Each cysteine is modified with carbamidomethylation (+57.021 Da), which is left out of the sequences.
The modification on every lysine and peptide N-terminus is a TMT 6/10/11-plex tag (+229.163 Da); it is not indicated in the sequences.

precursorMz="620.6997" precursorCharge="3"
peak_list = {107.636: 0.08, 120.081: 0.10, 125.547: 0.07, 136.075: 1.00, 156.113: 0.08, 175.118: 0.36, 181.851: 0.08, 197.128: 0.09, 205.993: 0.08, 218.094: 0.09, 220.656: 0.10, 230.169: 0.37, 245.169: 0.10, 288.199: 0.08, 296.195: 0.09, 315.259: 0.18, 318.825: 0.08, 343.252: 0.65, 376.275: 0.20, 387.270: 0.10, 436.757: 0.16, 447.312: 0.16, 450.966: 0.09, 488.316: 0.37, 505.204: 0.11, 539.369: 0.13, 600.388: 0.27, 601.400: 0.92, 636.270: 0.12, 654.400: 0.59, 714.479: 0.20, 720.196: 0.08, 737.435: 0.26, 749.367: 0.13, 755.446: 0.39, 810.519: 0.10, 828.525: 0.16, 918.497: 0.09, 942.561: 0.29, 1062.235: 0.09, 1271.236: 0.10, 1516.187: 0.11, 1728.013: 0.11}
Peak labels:
Y immonium: 136.075
y5: 601.400
b1: 343.252
b4: 654.400
b5: 755.446
cleaved tag: 230.169
y4: 488.316
y1: 175.118
y8: 942.561
b5-H2O: 737.435
y6: 714.479
a1: 315.259
y7: 828.525
b3: 539.369
y3: 387.270
y7-H2O: 810.519
b6: 918.497
internal PV: 197.128
y2: 288.199
Shortlist: {"IPVDTYNNILTVLR": "firm"}
Mods: only the fixed ones | Elemental formula: C82[13C]4H143N20[15N]O24 | Mass error: +2.9 ppm | Explained intensity: 70% | Bonds covered: 12 of 13 | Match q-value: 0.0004 | Neutral mass: 1859.077 Da | Stretches of unproven order: P2-V3

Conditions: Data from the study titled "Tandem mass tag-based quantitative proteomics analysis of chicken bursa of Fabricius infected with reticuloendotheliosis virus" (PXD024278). Source species: Gallus gallus. Sample conditions: strain: specific-pathogen-free chicken; material: bursa of Fabricius; fraction: 5. Digestion protease: trypsin. MS2 spectra: HCD, acquired on Q Exactive Plus.